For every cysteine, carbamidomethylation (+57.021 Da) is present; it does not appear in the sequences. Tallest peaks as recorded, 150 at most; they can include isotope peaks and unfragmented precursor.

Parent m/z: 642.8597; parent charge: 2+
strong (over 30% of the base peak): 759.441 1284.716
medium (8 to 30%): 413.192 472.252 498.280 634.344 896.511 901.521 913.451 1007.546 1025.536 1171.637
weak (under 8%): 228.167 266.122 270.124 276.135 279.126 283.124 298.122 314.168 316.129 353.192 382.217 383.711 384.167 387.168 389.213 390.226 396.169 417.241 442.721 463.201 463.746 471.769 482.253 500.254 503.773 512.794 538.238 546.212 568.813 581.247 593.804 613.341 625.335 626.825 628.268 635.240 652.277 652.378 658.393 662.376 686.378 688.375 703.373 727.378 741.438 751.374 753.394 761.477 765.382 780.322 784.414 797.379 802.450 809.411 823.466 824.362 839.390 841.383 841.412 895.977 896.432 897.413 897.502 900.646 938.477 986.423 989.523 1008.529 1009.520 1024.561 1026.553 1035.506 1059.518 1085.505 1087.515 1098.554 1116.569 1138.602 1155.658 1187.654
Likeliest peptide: LFQHPSMAIIK
ID confidence: very high, 99%
Alternatives: none close
Theoretical neutral mass: 1283.7060 Da; Mass error: -0.9 ppm; Share of listed intensity explained: 44%; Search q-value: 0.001; Neutral mass: 1283.705 Da; Order taken from the database: P5-M7, A8-I9
Peak assignments:
y7	759.441
y8 +H	896.511
y9 +Q	1024.561
y9++	512.794
y10 +F	1171.637
b3 +LFQ	389.213
b7	841.412
b9 +AI	1025.536
b10 +I	1138.602
y7-H2O	741.438
y9-NH3	1007.546
y9-H2O++	503.773
b7-NH3	824.362
parent-NH3++	634.344
parent	1284.716
internal PSMAI	500.254
internal PSMAII	613.341

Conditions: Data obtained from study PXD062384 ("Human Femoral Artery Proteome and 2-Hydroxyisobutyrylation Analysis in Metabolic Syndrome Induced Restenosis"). Sample species: Homo sapiens. The sample was digested using trypsin. Instrument = timsTOF Pro. Peaks come from MaxQuant's processed lists, in which most multiply charged fragments are given as 1+.